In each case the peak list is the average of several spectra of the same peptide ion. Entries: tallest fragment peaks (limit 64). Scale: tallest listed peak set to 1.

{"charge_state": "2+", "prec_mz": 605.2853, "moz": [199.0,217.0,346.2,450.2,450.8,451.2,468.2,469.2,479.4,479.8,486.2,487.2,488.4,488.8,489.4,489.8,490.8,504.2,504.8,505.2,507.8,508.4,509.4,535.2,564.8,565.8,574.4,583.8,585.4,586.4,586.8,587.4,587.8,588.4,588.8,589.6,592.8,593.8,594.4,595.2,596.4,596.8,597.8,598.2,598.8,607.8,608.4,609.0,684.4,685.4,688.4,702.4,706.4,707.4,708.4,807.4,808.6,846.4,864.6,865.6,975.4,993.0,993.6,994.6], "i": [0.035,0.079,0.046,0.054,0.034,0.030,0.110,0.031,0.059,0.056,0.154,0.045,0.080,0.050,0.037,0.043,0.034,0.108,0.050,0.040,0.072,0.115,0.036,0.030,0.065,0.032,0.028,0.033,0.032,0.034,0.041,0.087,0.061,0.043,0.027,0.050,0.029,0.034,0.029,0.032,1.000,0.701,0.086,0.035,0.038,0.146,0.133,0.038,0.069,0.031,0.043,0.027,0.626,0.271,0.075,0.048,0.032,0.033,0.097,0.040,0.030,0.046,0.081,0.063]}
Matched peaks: b2-H2O+ (199.0); b2+ (217.0); b3+ (346.2); b5-H2O+ (486.2); b5-H2O+ M+1 (487.2); y9-H2O++ (488.4); b5+ (504.2); y4+ (508.4); y4+ M+1 (509.4); parent-H2O++ (596.4); b7-H2O+ (684.4); b7-H2O+ M+1 (685.4); y6-H2O+ (688.4); b7+ (702.4); y6+ (706.4); y6+ M+1 (707.4); y7+ (807.4); y7+ M+1 (808.6); y8-H2O+ (846.4); y8+ (864.6); y8+ M+1 (865.6); y9-H2O+ (975.4); y9+ (993.6); y9+ M+1 (994.6)
Match: SEEGTPTPTYK - almost certain, 99%
Order not fixed by the main ion series: S1-E2, P6-T7, P8-K11

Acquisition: Sample origin: Danio rerio. Frag. method: CID. Expect fragment mass errors of up to 0.5 m/z.